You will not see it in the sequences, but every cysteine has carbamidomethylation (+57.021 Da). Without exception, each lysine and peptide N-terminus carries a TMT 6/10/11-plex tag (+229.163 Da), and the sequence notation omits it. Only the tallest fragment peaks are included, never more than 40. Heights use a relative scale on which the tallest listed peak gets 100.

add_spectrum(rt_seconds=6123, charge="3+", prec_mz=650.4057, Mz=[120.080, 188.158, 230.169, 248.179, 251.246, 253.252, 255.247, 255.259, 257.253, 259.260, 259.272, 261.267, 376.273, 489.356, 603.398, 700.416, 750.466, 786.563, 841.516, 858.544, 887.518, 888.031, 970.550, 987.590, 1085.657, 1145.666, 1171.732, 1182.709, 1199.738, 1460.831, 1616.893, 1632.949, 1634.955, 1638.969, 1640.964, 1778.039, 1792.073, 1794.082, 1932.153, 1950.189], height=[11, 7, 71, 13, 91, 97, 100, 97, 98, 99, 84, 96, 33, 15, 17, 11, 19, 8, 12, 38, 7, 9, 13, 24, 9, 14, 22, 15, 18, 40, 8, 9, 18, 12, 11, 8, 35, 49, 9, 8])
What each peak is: 376.273 y1, 489.356 y2, 603.398 y3, 750.466 y4, 858.544 b3, 987.590 b4, 1199.738 b6, 841.516 b3-NH3, 1182.709 b6-NH3, 120.080 Imm-F, 230.169 whole tag
Top hit: RKDEVLFNIK, probability 0.90
Modified residues: only the fixed ones; Chemical formula: C81[13C]12H156N19[15N]3O22; Share of listed intensity explained: 20%; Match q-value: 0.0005; Observed mass: 1948.195 Da; Stretches of unproven order: R1-D3, V5-L6

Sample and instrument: The analysed material came from Mytilus galloprovincialis. Experimental condition: material: oocytes; multiplexed conditions: seawater control, DMSO 1.5 M, ethylene glycol 1.5 M, each cryoprotectant with flash freezing or monitored slow freezing; fraction: 7. Digestion of the proteins employed trypsin. The instrument was LTQ Orbitrap Elite.